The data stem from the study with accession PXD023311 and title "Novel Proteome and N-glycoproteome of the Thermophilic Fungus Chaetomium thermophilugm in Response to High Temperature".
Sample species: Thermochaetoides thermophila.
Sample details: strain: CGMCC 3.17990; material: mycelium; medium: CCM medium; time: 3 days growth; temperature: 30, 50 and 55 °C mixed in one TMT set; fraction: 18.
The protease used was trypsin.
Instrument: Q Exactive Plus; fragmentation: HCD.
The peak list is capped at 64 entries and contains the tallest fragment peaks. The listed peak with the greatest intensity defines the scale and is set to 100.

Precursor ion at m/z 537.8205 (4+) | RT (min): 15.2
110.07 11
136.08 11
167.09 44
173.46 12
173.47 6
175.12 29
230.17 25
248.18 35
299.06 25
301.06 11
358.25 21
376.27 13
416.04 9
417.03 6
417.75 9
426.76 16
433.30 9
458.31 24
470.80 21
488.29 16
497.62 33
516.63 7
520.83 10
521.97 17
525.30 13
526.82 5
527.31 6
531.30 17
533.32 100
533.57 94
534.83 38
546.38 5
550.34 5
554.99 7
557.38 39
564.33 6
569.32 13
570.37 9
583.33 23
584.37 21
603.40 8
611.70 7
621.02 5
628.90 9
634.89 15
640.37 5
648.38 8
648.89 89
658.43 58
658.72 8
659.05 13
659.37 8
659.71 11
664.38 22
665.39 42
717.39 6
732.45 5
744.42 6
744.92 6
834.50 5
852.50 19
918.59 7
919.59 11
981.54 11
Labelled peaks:
y1 +R: 175.12
y4 +GIL: 458.31
y5 +V: 557.38
y6 +T: 658.43
y7 +H[Carbamidomethyl]: 852.50
y7²⁺: 426.76
y8 +E: 981.54
y12²⁺: 717.39
b3²⁺ +[TMT6plex]-AGK[TMT6plex]: 358.25
b5²⁺ +PQ: 470.80
b6²⁺ +Q: 534.83
b7²⁺ +V: 584.37
b8²⁺ +E: 648.89
b9³⁺ +H[Carbamidomethyl]: 497.62
b10³⁺ +T: 531.30
b11³⁺ +V: 564.33
b12³⁺ +G: 583.33
b13³⁺ +I: 621.02
b14³⁺ +L: 658.72
y7-H2O: 834.50
y7-H2O²⁺: 417.75
precursor-H2O⁴⁺: 533.32
precursor-NH3⁴⁺: 533.57
imm(H): 110.07
whole tag: 230.17
b14³⁺ isotope: 659.05
Leading candidate: [TMT6plex]-AGK[TMT6plex]PQQVEH[Carbamidomethyl]TVGILR (0.90)
Mods: a TMT 6/10/11-plex tag on the N-terminus, a TMT 6/10/11-plex tag on K3 and carbamidomethylation on H9
Calculated monoisotopic mass: 2147.2581 Da
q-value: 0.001
Protein match: ATP citrate synthase (CTHT_0015970, G0S248)
Position in protein: 108-122
Neutral mass: 2147.253 Da